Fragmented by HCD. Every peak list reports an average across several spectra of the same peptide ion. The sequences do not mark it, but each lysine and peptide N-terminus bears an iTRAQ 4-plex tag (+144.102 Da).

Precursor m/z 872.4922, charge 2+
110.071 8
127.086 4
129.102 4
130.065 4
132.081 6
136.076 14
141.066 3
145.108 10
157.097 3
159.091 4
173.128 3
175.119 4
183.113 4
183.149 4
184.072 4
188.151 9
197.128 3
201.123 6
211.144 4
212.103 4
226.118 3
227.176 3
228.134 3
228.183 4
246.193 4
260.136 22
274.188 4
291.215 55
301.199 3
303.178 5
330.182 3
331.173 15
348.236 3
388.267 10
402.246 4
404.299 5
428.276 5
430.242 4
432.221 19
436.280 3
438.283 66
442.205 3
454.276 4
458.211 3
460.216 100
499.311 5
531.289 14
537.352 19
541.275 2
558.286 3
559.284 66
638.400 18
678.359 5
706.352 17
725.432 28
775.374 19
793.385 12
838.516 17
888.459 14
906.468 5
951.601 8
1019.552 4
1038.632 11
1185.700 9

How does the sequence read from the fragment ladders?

Precursor m/z 872.4922, charge 2+, neutral mass 1742.970 Da.

From a start of water plus a proton (19.018), the y ions read from the C-terminal end:
y1 291.215: +272.197 = K(+144.10)
y2 438.283: +147.068 = F
y3 537.352: +99.069 = V
y4 638.400: +101.048 = T
y5 725.432: +87.032 = S
y6 838.516: +113.084 = L/I
y7 951.601: +113.085 = L/I
y8 1038.632: +87.031 = S
y9 1185.700: +147.068 = F
Between the last y ion and the whole peptide (MH+): 558.28 = residues not identified by this step

Here is the b series, read from the N-terminus and starting from a proton (1.007):
b1 260.136: +259.129 = D with the terminal +144.10
b2 331.173: +71.037 = A
b3 460.216: +129.043 = E
b4 559.284: +99.068 = V
b5 706.352: +147.068 = F
b6 793.385: +87.033 = S
b7 906.468: +113.083 = L/I
b8 1019.552: +113.084 = L/I

The spectrum matches DAEVFSLLSTVFK, whose calculated mass is 1742.970 Da. Telling L from I takes more than these masses.

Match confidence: 99%
Peak labels:
y1 +K 291.215
y2 +F 438.283
y3 +V 537.352
y4 +T 638.400
y5 +S 725.432
y6 +L 838.516
y7 +L 951.601
y8 +S 1038.632
y9 +F 1185.700
b1 +D 260.136
b2 +A 331.173
b3 +E 460.216
b4 +V 559.284
b5 +F 706.352
b6 +S 793.385
b7 +L 906.468
b8 +L 1019.552
y1-NH3 274.188
b3-H2O 442.205
b4-H2O 541.275
b6-H2O 775.374
b7-H2O 888.459
a2 303.178
a3 432.221
a4 531.289
a5 678.359
internal SL-CO 173.128
internal SL-H2O 183.113
internal SL 201.123
internal LL 227.176
whole tag 145.108